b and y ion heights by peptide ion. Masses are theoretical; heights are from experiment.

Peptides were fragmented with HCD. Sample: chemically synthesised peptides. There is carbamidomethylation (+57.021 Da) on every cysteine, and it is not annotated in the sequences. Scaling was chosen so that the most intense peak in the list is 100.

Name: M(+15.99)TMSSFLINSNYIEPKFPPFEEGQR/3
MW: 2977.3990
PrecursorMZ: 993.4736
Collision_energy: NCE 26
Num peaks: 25
175.119 16 y1
249.090 95 b2
360.199 12 y3
380.131 35 b3
467.163 12 b4
480.233 9 y8++
666.341 27 y11++
701.263 11 b6
730.862 14 y12++
862.405 15 y7
868.936 9 y14++
959.458 100 y8
969.473 21 y16++
1026.495 92 y17++
1083.037 82 y18++
1106.526 21 y9
1107.534 11 b19++
1139.579 74 y19++
1213.113 48 y20++
1256.629 66 y21++
1300.145 92 y22++
1331.674 53 y11
1365.665 41 y23++
1416.189 12 y24++
1460.717 18 y12

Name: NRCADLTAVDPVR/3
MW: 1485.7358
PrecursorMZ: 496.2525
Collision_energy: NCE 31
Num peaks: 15
175.119 25 y1
186.124 4 y3++
309.127 5 b5++
371.240 100 y3
416.193 11 b7++
451.711 4 b8++
486.267 33 y4
502.219 4 b4
585.336 38 y5
617.246 70 b5
656.373 39 y6
730.330 28 b6
757.420 16 y7
831.378 10 b7
902.415 14 b8

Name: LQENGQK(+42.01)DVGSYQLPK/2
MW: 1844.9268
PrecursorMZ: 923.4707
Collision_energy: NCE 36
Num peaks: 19
147.113 16 y1
242.150 46 b2
244.166 100 y2
357.250 19 y3
371.193 9 b3
485.235 2 b4
485.308 8 y4
542.257 5 b5
648.372 9 y5
670.315 2 b6
735.404 8 y6
745.350 1 b13++
792.425 29 y7
891.493 15 y8
955.448 2 b8
1006.520 17 y9
1176.626 11 y10
1361.706 6 y12
1475.749 2 y13

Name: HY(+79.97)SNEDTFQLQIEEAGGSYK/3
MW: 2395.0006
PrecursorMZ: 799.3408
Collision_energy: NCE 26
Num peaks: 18
147.113 15 y1
397.208 10 y3
464.148 12 b7++
511.251 30 y5
537.682 16 b8++
582.288 14 y6
601.711 40 b9++
658.253 47 b10++
711.331 19 y7
778.825 13 b12++
826.240 16 b6
840.373 100 y8
927.288 63 b7
953.457 82 y9
1074.356 34 b8
1081.516 84 y10
1194.600 51 y11
1202.415 69 b9

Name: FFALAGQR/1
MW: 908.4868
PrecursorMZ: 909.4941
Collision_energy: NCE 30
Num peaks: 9
175.119 62 y1
295.144 33 b2
303.178 6 y2
360.199 9 y3
366.181 100 b3
431.236 16 y4
479.265 22 b4
550.302 14 b5
735.382 7 b7

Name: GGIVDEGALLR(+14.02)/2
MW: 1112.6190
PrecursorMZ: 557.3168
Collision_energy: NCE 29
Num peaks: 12
189.135 6 y1
228.134 43 b3
302.219 5 y2
327.203 8 b4
415.303 6 y3
442.230 2 b5
443.753 4 y8++
486.340 6 y4
543.361 37 y5
672.404 31 y6
787.431 100 y7
886.499 50 y8